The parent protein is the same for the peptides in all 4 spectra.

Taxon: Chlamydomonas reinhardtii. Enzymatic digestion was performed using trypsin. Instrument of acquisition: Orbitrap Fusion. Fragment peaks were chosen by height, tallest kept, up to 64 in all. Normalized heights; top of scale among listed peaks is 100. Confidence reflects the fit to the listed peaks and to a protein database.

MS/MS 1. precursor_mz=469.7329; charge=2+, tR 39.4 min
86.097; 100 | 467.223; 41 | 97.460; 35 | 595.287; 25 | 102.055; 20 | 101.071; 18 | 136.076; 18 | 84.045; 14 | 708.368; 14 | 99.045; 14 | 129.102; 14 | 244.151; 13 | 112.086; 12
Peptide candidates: {"ETLQEYR": 0.98}
Annotated peaks:
86.097; 100 = immonium L/I | 467.223; 41 = y3 | 97.460; 35 = ? | 595.287; 25 = y4 | 102.055; 20 = a1 | 101.071; 18 = immonium Q | 136.076; 18 = immonium Y | 84.045; 14 = immonium E-H2O | 708.368; 14 = y5 | 99.045; 14 = ? | 129.102; 14 = ? | 244.151; 13 = ? | 112.086; 12 = immonium R-NH3

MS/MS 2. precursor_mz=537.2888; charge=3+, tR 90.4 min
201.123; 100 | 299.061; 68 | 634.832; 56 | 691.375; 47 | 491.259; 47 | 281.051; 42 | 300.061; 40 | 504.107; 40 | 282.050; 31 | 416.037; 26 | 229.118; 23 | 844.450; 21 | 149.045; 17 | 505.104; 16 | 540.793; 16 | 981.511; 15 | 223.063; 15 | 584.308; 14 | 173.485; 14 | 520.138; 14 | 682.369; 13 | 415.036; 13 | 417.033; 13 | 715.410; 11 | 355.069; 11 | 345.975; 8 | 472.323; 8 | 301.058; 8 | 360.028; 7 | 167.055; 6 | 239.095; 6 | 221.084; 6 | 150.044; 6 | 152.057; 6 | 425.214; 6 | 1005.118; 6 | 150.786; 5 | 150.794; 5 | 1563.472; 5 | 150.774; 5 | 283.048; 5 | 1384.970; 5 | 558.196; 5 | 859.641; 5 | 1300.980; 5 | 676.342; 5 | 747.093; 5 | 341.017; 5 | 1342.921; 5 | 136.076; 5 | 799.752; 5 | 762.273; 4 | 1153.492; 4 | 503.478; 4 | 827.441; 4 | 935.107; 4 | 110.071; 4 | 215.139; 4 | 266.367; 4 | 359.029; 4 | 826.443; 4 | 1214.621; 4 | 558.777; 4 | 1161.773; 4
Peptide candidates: {"DLLTSVHEQDLLAR": 0.99}
Annotated peaks:
201.123; 100 = a2 | 299.061; 68 = ? | 634.832; 56 = y11(2+) | 691.375; 47 = y12(2+) | 491.259; 47 = y8(2+) | 281.051; 42 = ? | 300.061; 40 = ? | 504.107; 40 = ? | 282.050; 31 = ? | 416.037; 26 = ? | 229.118; 23 = b2 | 844.450; 21 = y7 | 149.045; 17 = ? | 505.104; 16 = ? | 540.793; 16 = y9(2+) | 981.511; 15 = y8 | 223.063; 15 = ? | 584.308; 14 = y10(2+) | 173.485; 14 = ? | 520.138; 14 = ? | 682.369; 13 = y12-H2O(2+) | 415.036; 13 = ? | 417.033; 13 = ? | 715.410; 11 = y6 | 355.069; 11 = ? | 345.975; 8 = ? | 472.323; 8 = y4 | 301.058; 8 = ? | 360.028; 7 = ? | 167.055; 6 = ? | 239.095; 6 = ? | 221.084; 6 = ? | 150.044; 6 = ? | 152.057; 6 = ? | 425.214; 6 = internal TSVH | 1005.118; 6 = ? | 150.786; 5 = ? | 150.794; 5 = ? | 1563.472; 5 = ? | 150.774; 5 = ? | 283.048; 5 = ? | 1384.970; 5 = ? | 558.196; 5 = ? | 859.641; 5 = ? | 1300.980; 5 = ? | 676.342; 5 = ? | 747.093; 5 = ? | 341.017; 5 = ? | 1342.921; 5 = ? | 136.076; 5 = ? | 799.752; 5 = ? | 762.273; 4 = ? | 1153.492; 4 = ? | 503.478; 4 = ? | 827.441; 4 = y7-H2O 13C | 935.107; 4 = ? | 110.071; 4 = immonium H | 215.139; 4 = internal LT | 266.367; 4 = ? | 359.029; 4 = ? | 826.443; 4 = y7-H2O | 1214.621; 4 = ? | 558.777; 4 = ? | 1161.773; 4 = ?

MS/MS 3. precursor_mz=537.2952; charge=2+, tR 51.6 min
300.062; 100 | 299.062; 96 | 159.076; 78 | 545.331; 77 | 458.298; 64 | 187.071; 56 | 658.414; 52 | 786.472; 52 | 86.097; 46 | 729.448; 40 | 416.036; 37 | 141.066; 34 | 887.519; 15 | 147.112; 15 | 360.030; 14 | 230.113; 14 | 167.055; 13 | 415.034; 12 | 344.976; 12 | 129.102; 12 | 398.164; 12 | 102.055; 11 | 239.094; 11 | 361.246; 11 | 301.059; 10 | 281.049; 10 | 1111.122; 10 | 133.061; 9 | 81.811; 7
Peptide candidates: {"GETGAISPTLK": 0.99}
Annotated peaks:
300.062; 100 = ? | 299.062; 96 = ? | 159.076; 78 = a2 | 545.331; 77 = y5 | 458.298; 64 = y4 | 187.071; 56 = b2 | 658.414; 52 = y6 | 786.472; 52 = y8 | 86.097; 46 = immonium L/I | 729.448; 40 = y7 | 416.036; 37 = ? | 141.066; 34 = ? | 887.519; 15 = y9 | 147.112; 15 = y1 | 360.030; 14 = ? | 230.113; 14 = internal TGA | 167.055; 13 = ? | 415.034; 12 = ? | 344.976; 12 = ? | 129.102; 12 = y1-H2O | 398.164; 12 = b5-H2O | 102.055; 11 = immonium E | 239.094; 11 = ? | 361.246; 11 = y3 | 301.059; 10 = ? | 281.049; 10 = ? | 1111.122; 10 = ? | 133.061; 9 = ? | 81.811; 7 = ?

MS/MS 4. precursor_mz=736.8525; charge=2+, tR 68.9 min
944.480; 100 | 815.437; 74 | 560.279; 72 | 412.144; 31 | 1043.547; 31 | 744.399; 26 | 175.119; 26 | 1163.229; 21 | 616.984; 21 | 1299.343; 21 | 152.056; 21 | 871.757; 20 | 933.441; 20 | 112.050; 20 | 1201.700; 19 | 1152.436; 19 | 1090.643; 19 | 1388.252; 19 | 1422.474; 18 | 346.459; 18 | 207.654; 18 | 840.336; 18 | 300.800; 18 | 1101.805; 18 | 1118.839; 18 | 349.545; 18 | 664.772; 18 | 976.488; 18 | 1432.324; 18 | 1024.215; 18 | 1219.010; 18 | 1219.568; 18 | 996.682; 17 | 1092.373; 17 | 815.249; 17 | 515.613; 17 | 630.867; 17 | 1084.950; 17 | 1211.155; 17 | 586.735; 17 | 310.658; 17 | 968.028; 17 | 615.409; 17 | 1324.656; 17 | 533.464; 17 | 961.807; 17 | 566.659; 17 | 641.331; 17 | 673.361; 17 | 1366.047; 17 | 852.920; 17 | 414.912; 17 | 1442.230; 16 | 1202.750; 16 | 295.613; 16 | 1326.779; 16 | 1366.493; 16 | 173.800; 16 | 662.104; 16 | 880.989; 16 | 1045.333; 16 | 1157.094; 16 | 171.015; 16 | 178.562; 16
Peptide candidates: {"EGNEVEAALGQAER": 0.99}
Annotated peaks:
944.480; 100 = y9 | 815.437; 74 = y8 | 560.279; 72 = y5 | 412.144; 31 = b4-H2O | 1043.547; 31 = y10 | 744.399; 26 = y7 | 175.119; 26 = y1 | 1163.229; 21 = ? | 616.984; 21 = ? | 1299.343; 21 = ? | 152.056; 21 = ? | 871.757; 20 = ? | 933.441; 20 = ? | 112.050; 20 = ? | 1201.700; 19 = ? | 1152.436; 19 = ? | 1090.643; 19 = ? | 1388.252; 19 = ? | 1422.474; 18 = ? | 346.459; 18 = ? | 207.654; 18 = ? | 840.336; 18 = ? | 300.800; 18 = ? | 1101.805; 18 = ? | 1118.839; 18 = ? | 349.545; 18 = ? | 664.772; 18 = ? | 976.488; 18 = ? | 1432.324; 18 = ? | 1024.215; 18 = ? | 1219.010; 18 = ? | 1219.568; 18 = ? | 996.682; 17 = ? | 1092.373; 17 = ? | 815.249; 17 = ? | 515.613; 17 = ? | 630.867; 17 = ? | 1084.950; 17 = ? | 1211.155; 17 = ? | 586.735; 17 = ? | 310.658; 17 = ? | 968.028; 17 = ? | 615.409; 17 = ? | 1324.656; 17 = ? | 533.464; 17 = ? | 961.807; 17 = ? | 566.659; 17 = ? | 641.331; 17 = ? | 673.361; 17 = y6 | 1366.047; 17 = ? | 852.920; 17 = ? | 414.912; 17 = ? | 1442.230; 16 = ? | 1202.750; 16 = ? | 295.613; 16 = ? | 1326.779; 16 = ? | 1366.493; 16 = ? | 173.800; 16 = ? | 662.104; 16 = ? | 880.989; 16 = ? | 1045.333; 16 = ? | 1157.094; 16 = ? | 171.015; 16 = ? | 178.562; 16 = ?

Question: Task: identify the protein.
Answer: magnesium chelatase (CHLRE_11g477625v5, A0A2K3D8F4).